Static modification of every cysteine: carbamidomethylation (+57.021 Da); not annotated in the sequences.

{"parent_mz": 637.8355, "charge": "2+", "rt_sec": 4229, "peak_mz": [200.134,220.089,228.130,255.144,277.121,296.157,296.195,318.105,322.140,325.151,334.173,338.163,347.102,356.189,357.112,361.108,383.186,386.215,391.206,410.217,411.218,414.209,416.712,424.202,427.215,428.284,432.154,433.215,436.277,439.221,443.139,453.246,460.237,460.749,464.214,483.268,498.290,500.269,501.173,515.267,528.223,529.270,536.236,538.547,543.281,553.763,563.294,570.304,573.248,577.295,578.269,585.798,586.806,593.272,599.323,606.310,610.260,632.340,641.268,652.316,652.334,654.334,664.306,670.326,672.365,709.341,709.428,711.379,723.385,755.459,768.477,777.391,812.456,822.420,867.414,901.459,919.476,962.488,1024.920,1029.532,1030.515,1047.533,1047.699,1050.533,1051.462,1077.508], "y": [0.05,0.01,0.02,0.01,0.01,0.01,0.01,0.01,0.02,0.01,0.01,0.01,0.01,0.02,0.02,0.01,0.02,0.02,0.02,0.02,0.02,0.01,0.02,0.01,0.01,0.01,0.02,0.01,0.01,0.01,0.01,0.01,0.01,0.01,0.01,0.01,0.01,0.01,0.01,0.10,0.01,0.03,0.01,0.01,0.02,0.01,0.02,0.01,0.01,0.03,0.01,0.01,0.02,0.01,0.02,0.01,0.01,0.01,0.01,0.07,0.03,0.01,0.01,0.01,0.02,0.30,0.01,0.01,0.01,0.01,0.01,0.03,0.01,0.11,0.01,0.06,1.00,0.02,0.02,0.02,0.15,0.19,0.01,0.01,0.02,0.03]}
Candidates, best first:
1. NIQPLGGWFSR [0.99]
Mods: none
Theoretical neutral mass: 1273.6568 Da
Precursor mass error: -0.2 ppm
Matched intensity: 70%
Bond coverage: 5 of 10
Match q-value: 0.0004
Measured neutral mass: 1273.656 Da
Order taken from the database: N1-I2, G7-R11
Explained peaks: a2 at 200.13, b2 at 228.13, b3 at 356.19, y3-H2O at 391.21, int LGGW at 414.21, b4 at 453.25, y8++ at 460.24, y9-H2O++ at 515.27, y4-H2O at 577.30, y4-NH3 at 578.27, b6-NH3 at 606.31, y5 at 652.32, y6 at 709.34, y7 at 822.42, y8-H2O at 901.46, y8 at 919.48, y9-H2O at 1029.53, y9-NH3 at 1030.52, y9 at 1047.53

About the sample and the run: Proteolysis: trypsin. For these measurements the instrument was timsTOF Pro.